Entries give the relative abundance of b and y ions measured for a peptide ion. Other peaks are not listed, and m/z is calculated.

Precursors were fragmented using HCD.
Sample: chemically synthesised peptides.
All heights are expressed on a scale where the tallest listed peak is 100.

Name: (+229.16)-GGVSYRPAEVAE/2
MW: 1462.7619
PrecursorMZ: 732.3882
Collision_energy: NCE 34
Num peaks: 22
148.060 12 y1
219.098 23 y2
287.192 13 b1
318.166 3 y3
344.213 11 b2
425.243 46 b6++
443.282 29 b3
473.769 3 b7++
509.288 7 b8++
530.314 27 b4
573.809 100 b9++
615.298 16 y6
623.343 43 b10++
658.862 63 b11++
693.377 22 b5
771.400 5 y7
849.478 12 b6
934.463 7 y8
1021.495 13 y9
1120.563 6 y10
1146.610 5 b9
1177.585 13 y11

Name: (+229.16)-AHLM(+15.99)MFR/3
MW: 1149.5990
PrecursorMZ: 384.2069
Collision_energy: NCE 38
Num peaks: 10
175.119 27 y1
219.637 26 b2++
276.179 9 b3++
301.207 84 b1
322.187 15 y2
349.696 2 b4++
438.266 100 b2
453.228 8 y3
551.350 6 b3
600.263 5 y4

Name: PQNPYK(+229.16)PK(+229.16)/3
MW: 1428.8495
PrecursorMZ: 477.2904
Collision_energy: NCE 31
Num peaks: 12
226.119 33 b2
237.168 1 y2++
340.162 19 b3
376.276 10 y1
415.797 8 y3++
473.328 33 y2
479.271 5 b6++
497.328 10 y4++
545.855 100 y5++
602.876 77 y6++
666.906 16 y7++
830.586 2 y3

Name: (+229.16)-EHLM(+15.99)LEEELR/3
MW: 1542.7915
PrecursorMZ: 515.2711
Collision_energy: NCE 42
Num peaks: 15
175.119 24 y1
248.639 21 b2++
288.203 30 y2
305.182 19 b3++
359.213 45 b1
378.699 18 b4++
417.246 9 y3
435.241 2 b5++
496.272 100 b2
499.763 1 b6++
546.288 15 y4
609.356 11 b3
675.331 17 y5
756.391 2 b4
788.415 16 y6

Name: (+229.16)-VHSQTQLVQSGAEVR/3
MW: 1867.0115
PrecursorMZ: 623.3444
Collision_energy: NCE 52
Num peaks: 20
175.119 57 y1
233.652 49 b2++
274.187 28 y2
277.168 22 b3++
329.239 100 b1
341.198 20 b4++
391.722 10 b5++
403.230 5 y3
455.751 2 b6++
466.298 71 b2
474.267 3 y4
531.289 9 y5
553.330 28 b3
618.321 15 y6
681.388 12 b4
746.379 6 y7
782.436 4 b5
845.448 5 y8
910.494 2 b6
958.532 1 y9

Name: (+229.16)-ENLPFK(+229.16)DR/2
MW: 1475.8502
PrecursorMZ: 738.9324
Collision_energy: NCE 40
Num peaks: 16
175.119 98 y1
290.146 9 y2
359.213 54 b1
446.266 11 y5++
473.256 100 b2
502.808 4 y6++
559.830 8 y7++
586.340 55 b3
594.363 6 b6++
647.404 4 y3
651.877 41 b7++
683.393 8 b4
794.472 5 y4
891.525 58 y5
1004.609 20 y6
1118.652 29 y7

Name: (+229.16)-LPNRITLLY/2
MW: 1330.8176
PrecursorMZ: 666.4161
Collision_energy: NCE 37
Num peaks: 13
182.081 7 y1
295.165 9 y2
343.254 45 b1
355.729 14 b4++
412.271 2 b5++
462.795 12 b6++
519.337 25 b7++
554.350 5 b3
575.879 29 b8++
924.583 4 b6
989.578 100 y8
1037.667 9 b7
1150.751 3 b8

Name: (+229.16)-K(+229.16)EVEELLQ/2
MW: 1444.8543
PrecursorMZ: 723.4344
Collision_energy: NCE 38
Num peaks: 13
147.076 17 y1
260.160 9 y2
472.794 19 b4++
537.316 100 b5++
587.428 3 b1
593.858 52 b6++
650.400 12 b7++
716.471 3 b2
815.539 2 b3
944.582 5 b4
1073.624 13 b5
1186.708 7 b6
1299.792 1 b7